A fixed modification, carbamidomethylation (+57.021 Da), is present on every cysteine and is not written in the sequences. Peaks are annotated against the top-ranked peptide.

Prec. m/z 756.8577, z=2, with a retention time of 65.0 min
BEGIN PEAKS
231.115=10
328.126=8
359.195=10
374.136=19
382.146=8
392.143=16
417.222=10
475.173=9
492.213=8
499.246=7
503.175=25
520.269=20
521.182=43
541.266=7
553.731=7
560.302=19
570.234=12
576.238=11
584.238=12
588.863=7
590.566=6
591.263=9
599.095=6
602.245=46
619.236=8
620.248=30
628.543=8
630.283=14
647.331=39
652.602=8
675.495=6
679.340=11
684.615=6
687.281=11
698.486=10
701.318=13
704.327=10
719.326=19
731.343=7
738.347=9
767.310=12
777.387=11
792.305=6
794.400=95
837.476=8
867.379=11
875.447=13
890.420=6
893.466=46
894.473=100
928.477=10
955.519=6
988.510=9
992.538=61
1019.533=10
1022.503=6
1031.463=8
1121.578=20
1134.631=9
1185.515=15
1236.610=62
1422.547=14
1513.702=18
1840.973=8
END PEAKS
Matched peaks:
| m/z | ion |
|---|---|
| 560.30 | y5+ |
| 647.33 | y6+ +S |
| 794.40 | y7+ +F |
| 893.47 | y8+ +V |
| 992.54 | y9+ +V |
| 1121.58 | y10+ +E |
| 1236.61 | y11+ +D |
| 392.14 | b3+ +EFD |
| 521.18 | b4+ +E |
| 620.25 | b5+ +V |
| 719.33 | b6+ +V |
| 875.45 | y8-H2O+ |
| 374.14 | b3-H2O+ |
| 503.18 | b4-H2O+ |
| 602.25 | b5-H2O+ |
| 701.32 | b6-H2O+ |
Top hit: EFDEVVFSGELNK
Match confidence: 0.99
Next best: none found
Monoisotopic mass: 1511.7144 Da
Precursor error: -8.9 ppm
Share of listed intensity explained: 51%
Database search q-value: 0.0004
Order taken from the database: E1-F2, G9-K13

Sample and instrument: Protease: trypsin. The instrument used was timsTOF Pro.